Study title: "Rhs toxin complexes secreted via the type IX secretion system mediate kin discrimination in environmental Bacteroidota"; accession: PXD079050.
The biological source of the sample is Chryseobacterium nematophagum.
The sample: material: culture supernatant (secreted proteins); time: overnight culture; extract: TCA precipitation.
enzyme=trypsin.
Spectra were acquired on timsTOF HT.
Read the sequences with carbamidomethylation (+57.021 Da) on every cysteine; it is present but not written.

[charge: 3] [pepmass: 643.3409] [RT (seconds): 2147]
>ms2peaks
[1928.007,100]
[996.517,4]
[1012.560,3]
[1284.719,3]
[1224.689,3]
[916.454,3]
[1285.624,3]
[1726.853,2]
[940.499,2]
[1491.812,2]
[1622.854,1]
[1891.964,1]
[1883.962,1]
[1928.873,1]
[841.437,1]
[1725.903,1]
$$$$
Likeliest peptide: ALRGETVERPPVWMMR [60%]
Observed mass: 1927.001 Da
Matched peaks:
1928.01 prec+
1012.56 b_9+
916.45 y_7+
1726.85 y_14-NH3+
1491.81 b_13+
1622.85 b_14+